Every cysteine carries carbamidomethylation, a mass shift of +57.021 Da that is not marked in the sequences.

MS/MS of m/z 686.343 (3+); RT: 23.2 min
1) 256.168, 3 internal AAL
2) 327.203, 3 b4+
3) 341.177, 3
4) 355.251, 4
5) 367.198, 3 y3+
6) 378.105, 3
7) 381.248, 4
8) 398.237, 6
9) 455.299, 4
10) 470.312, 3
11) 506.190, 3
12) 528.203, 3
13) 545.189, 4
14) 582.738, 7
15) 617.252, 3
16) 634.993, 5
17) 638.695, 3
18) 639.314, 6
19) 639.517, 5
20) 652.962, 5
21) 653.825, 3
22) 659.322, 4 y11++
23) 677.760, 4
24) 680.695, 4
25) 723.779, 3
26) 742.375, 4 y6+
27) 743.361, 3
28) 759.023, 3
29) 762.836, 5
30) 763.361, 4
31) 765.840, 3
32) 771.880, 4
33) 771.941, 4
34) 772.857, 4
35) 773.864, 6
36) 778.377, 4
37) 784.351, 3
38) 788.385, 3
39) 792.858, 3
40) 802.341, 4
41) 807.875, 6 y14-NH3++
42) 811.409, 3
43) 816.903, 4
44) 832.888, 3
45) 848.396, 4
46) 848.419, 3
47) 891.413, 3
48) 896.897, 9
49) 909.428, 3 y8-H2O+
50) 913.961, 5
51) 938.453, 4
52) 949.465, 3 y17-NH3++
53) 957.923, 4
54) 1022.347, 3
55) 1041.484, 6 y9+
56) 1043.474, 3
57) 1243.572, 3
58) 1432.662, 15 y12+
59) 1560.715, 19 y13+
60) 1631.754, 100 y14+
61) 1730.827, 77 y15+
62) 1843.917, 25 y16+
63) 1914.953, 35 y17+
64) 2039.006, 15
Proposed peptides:
- AAALVAQDYLNGQHTHGYK (99%)
Cleavages seen: 10 of 18 | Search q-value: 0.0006

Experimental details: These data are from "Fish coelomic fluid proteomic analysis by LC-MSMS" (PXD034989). Sample details: organism: Oncorhynchus mykiss. Digestion: trypsin. The experiment used timsTOF Pro as its mass spectrometer.